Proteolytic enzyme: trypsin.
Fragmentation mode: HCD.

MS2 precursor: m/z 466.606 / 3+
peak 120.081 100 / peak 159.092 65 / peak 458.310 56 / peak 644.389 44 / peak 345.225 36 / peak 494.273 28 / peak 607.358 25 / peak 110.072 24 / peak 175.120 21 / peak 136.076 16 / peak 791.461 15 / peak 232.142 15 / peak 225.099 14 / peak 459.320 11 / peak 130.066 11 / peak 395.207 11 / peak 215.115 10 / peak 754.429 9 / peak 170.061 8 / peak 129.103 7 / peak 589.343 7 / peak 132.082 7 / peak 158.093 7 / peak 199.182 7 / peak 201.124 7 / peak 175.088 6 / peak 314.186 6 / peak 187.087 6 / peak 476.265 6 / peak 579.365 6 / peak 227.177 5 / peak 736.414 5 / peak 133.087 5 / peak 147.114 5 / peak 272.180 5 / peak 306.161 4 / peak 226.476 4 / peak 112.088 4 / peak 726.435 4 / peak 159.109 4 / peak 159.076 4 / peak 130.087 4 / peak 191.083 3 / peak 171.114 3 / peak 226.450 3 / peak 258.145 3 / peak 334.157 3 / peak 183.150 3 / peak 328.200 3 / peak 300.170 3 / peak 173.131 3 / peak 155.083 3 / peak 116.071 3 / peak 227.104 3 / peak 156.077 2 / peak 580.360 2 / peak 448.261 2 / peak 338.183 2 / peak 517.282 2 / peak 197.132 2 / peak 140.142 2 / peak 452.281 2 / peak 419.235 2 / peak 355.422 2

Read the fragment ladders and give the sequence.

At charge 3+, a precursor m/z of 466.606 gives a neutral mass of 1396.796 Da.

Stepping through the y ions from the C-terminus, beginning from water plus a proton (19.018):
y1 175.120: +156.102 = R
y2 232.142: +57.022 = G
y3 345.225: +113.083 = L/I
y4 458.310: +113.085 = L/I
y5 644.389: +186.079 = W
y6 791.461: +147.072 = F
Interval from the last y ion to the full peptide (MH+): 606.34 = an open gap

Reading from the N-terminal end, the b series starts at a proton (1.007):
b2 225.099: +224.092 = a gap that may be H + S (this step gives no order)
b3 338.183: +113.084 = L/I
b4 395.207: +57.024 = G
b5 494.273: +99.066 = V
b6 607.358: +113.085 = L/I
b7 754.429: +147.071 = F

The steps fix (224.092 Da)LGVLFWLLGR, where a mass stands for residues that they leave open. Read L as L or I.

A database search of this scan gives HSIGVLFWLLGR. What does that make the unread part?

The gap of 224.092 is HS, calculated 224.091.
Total: 1396.798 Da calculated, 1396.796 Da from the precursor.

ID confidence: 0.99
What each peak is: 110.072 = Imm-H | 112.088 = Imm-R-NH3 | 120.081 = Imm-F | 158.093 = y1-NH3 | 159.092 = Imm-W | 171.114 = int. IG | 173.131 = int. SI-CO | 175.120 = y1 | 199.182 = int. LL-CO | 201.124 = int. SI | 215.115 = y2-NH3 | 225.099 = b2 | 227.177 = int. LL | 232.142 = y2 | 258.145 = int. SIG | 300.170 = int. WL | 306.161 = int. FW-CO | 314.186 = y5-NH3++ | 328.200 = y3-NH3 | 334.157 = int. FW | 338.183 = b3 | 345.225 = y3 | 395.207 = b4 | 458.310 = y4 | 476.265 = b5-H2O | 494.273 = b5 | 579.365 = a6 | 589.343 = b6-H2O | 607.358 = b6 | 644.389 = y5 | 726.435 = a7 | 736.414 = b7-H2O | 754.429 = b7 | 791.461 = y6